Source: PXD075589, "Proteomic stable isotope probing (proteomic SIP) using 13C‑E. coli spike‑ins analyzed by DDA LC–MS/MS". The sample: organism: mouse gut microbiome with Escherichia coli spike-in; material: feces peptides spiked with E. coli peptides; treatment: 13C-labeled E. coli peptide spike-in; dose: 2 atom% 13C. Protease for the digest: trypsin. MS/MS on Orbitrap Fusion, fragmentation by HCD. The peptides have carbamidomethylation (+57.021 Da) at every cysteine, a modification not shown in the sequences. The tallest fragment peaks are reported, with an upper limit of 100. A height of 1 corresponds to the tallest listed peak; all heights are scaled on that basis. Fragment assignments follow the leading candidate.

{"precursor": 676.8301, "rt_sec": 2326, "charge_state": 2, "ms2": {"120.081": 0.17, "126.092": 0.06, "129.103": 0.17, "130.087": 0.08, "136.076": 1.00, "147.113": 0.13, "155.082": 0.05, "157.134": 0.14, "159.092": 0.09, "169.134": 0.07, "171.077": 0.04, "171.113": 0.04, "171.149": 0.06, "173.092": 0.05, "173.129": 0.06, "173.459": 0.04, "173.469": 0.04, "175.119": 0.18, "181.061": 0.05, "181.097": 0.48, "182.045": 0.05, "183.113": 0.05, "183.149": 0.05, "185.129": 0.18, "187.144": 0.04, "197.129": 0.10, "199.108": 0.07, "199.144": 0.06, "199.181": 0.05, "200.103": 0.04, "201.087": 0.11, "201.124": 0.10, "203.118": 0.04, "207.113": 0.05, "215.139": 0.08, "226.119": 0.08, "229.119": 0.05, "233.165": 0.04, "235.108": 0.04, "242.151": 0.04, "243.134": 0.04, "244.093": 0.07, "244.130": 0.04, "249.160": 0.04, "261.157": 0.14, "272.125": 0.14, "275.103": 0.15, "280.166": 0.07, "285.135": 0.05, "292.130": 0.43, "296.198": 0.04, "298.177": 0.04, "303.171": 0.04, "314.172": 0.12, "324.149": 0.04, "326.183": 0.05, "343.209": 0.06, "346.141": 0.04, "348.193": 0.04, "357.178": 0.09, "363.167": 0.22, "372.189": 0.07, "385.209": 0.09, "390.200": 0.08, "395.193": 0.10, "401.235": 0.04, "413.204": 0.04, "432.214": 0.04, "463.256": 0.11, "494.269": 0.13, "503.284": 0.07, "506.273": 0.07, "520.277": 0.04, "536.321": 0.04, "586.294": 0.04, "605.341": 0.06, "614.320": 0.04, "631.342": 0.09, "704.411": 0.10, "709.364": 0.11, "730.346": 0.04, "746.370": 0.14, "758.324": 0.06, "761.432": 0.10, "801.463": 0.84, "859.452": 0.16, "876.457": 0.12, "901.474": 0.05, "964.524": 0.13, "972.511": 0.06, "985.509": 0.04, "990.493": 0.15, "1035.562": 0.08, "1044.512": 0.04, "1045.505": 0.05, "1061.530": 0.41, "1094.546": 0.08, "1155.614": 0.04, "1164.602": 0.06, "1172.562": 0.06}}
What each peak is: 147.113 y1 +K | 261.157 y2 +N | 390.200 y3 +E | 503.284 y4 +L | 631.342 y5 +Q | 746.370 y6 +D | 859.452 y7 +L | 990.493 y8 +M | 1061.530 y9 +A | 292.130 b2 +YQ | 363.167 b3 +A | 129.103 y1-H2O | 130.087 y1-NH3 | 244.130 y2-NH3 | 372.189 y3-H2O | 614.320 y5-NH3 | 1044.512 y9-NH3 | 1172.562 y10-NH3 | 586.294 y10-H2O 2+ | 275.103 b2-NH3 | 346.141 b3-NH3 | 357.178 internal LDQ | 136.076 imm(Y)
Sequence: YQAMLDQLENK
Confidence: 0.99
Elemental formula: C58H93N15O20S
Calculated monoisotopic mass: 1351.6442 Da
Precursor mass error: +1.1 ppm
Matched intensity: 37%
Bond coverage: 9 of 10
Order taken from the database: Y1-Q2